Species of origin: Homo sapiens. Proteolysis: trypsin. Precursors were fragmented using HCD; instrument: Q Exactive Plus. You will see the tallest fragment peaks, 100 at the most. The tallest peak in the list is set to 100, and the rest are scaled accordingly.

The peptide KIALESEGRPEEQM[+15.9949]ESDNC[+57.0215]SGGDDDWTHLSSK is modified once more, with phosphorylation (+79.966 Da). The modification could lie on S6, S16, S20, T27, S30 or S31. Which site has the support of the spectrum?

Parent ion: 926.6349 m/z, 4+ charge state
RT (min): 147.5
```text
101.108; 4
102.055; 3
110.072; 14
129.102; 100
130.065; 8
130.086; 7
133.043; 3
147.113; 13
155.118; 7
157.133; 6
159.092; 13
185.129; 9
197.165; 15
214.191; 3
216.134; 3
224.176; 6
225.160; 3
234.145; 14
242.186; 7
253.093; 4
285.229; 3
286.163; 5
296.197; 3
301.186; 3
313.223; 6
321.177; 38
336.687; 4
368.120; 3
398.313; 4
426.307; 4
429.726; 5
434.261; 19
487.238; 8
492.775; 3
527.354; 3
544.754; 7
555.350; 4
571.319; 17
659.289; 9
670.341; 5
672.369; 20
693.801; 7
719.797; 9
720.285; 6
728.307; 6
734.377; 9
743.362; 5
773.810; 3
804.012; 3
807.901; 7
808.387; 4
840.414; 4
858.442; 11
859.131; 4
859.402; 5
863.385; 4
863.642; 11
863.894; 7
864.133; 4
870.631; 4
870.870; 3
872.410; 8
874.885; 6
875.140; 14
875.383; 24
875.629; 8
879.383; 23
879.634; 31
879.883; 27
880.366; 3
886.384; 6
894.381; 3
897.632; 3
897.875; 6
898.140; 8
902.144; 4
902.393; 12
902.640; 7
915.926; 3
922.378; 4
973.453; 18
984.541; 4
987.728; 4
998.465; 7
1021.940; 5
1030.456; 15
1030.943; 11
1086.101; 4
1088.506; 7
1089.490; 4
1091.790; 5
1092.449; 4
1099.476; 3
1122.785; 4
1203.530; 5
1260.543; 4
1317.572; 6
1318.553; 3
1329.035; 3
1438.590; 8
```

A fit to b16 2+ at 915.926, b17 2+ at 973.453 and b18 2+ at 1030.456 is obtained with S20 and not with S16. It is S20, and not T27, that fits y12 2+ at 659.289, y6 at 672.369 and y7 at 858.442. y3 at 321.177, y4 at 434.261 and y6 at 672.369 can be explained by S20 but not by S30. The answer is S20, corresponding to KIALESEGRPEEQM[+15.9949]ESDNC[+57.0215]S[+79.9663]GGDDDWTHLSSK.

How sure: confident, 99%
Labelled peaks:
101.108,a1
102.055,immonium E
110.072,immonium H
129.102,y1-H2O
130.086,y1-NH3
133.043,immonium C(cam)
147.113,y1
157.133,internal IA-CO
159.092,immonium W
185.129,internal IA
214.191,a2
216.134,y2-H2O
224.176,b2-H2O
225.160,b2-NH3
234.145,y2
242.186,b2
285.229,a3
286.163,y5 2+
296.197,b3-NH3
313.223,b3
321.177,y3
336.687,y6 2+
398.313,a4
426.307,b4
429.726,y7 2+
434.261,y4
487.238,y8 2+
492.775,b9 2+
527.354,a5
544.754,y9 2+
555.350,b5
571.319,y5
659.289,y12 2+
670.341,b12 2+
672.369,y6
693.801,y13-H3PO4 2+
734.377,b13 2+
773.810,y14-H3PO4 2+
807.901,b14 2+
858.442,y7
863.894,b15-NH3 2+
872.410,b15 2+
902.144,parent-H3PO4 4+
902.393,parent-H3PO4 4+ M+1
902.640,parent-H3PO4 4+ M+2
915.926,b16 2+
922.378,parent-NH3 4+
973.453,b17 2+
984.541,b9
1021.940,b18-NH3 2+
1030.456,b18 2+
1088.506,y9
1203.530,y10
1260.543,y11
1317.572,y12